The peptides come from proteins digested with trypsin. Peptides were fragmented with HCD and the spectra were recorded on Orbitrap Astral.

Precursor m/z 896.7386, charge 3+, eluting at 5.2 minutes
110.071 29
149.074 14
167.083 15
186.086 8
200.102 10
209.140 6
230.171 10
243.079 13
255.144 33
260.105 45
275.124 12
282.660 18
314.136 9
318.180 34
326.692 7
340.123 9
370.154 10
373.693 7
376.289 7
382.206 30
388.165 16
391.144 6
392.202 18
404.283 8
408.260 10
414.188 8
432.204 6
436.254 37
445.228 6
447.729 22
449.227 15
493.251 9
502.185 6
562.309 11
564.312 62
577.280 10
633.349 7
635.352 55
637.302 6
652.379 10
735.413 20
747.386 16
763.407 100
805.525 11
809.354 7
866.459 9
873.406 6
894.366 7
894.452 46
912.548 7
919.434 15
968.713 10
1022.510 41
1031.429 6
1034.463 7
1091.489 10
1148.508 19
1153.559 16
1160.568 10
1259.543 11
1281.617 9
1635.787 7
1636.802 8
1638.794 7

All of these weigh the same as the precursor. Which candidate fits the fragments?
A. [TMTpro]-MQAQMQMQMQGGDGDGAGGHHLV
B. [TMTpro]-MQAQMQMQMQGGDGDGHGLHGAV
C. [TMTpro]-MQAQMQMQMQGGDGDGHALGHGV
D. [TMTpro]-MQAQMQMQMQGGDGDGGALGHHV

D, peptide [TMTpro]-MQAQMQMQMQGGDGDGGALGHHV. Matched b and y ions stand at 14 for A, 13 for B, 13 for C and 18 for D.

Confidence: confident
Interpreted peaks:
255.144 → y2+
392.202 → y3+
449.227 → y4+
562.309 → y5+
633.349 → y6+
747.386 → y8+
919.434 → y10+
1034.463 → y11+
1091.489 → y12+
1148.508 → y13+
436.254 → b1+
564.312 → b2+
635.352 → b3+
763.407 → b4+
894.452 → b5+
1022.510 → b6+
1153.559 → b7+
1281.617 → b8+
1259.543 → y14-NH3+
408.260 → a1+
735.413 → a4+
866.459 → a5+
186.086 → internal-QG
200.102 → internal-QA
260.105 → internal-QM
275.124 → internal-HH
388.165 → internal-QMQ
391.144 → internal-MQM
445.228 → internal-LGHH
110.071 → immonium H